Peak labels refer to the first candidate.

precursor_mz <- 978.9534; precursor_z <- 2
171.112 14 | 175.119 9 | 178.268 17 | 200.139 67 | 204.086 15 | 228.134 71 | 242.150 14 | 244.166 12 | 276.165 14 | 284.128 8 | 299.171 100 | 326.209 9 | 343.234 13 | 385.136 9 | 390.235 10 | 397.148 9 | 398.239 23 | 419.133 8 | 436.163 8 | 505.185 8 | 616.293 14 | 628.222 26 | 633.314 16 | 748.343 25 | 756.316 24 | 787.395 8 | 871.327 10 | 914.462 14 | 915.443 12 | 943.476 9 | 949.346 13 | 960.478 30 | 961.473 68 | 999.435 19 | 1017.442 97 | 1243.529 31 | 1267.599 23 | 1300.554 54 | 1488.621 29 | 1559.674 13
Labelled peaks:
int. VA	171.112
a2	200.139
b2	228.134
int. AVA	242.150
b3	299.171
int. PGDD	385.136
y3	390.235
b4	398.239
y5-NH3	616.293
int. PGDDQD	628.222
y5	633.314
y6	748.343
y9-H2O	999.435
y9	1017.442
y11	1243.529
y12	1300.554
y14	1488.621
y15	1559.674
Best match: (+57.02)-AVAVAGMGPEPGDDQDKDK (prob. 65%)

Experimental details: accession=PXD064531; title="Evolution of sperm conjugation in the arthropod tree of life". Sample details: organism: Cuerna striata; material: spermatostyles (pooled from several males); extract: SDS-PAGE gel slice, in-gel tryptic digest; fraction: gel slice 3. The proteins underwent trypsin digestion. Instrument: Orbitrap Fusion Lumos.